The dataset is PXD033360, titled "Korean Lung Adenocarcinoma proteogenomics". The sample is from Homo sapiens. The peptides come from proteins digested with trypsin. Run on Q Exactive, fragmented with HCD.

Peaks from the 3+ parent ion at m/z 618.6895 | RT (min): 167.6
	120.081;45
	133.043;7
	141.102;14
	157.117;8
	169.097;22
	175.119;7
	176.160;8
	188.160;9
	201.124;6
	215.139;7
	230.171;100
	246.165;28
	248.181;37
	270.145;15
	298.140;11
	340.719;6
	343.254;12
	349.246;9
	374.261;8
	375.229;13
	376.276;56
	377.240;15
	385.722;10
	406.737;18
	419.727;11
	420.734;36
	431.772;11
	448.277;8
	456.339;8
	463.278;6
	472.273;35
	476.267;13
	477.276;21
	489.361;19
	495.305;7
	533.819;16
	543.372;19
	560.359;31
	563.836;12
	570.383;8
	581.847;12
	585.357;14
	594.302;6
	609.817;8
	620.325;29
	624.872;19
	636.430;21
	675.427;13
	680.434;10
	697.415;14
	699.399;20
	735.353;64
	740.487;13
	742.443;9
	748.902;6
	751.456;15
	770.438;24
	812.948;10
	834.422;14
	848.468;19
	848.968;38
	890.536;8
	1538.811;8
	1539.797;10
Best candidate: (tmt)-FAGDDVIRDFLK(tmt) (very high)
PTMs: a TMT 6/10/11-plex tag on the N-terminus and a TMT 6/10/11-plex tag on K12
Explained intensity: 39%
Bonds covered: 9 of 11
Stretches of unproven order: G3-D4, I7-R8
Fragment matches: 230.171 is intact tag, 735.353 is b5, 376.276 is y1, 120.081 is immonium F, 560.359 is y7^2+, 620.325 is b4, 636.430 is y3, 489.361 is y2, 377.240 is b1, 751.456 is y4, 834.422 is b6, 349.246 is a1, 890.536 is y5-NH3, 448.277 is b2, 609.817 is b9^2+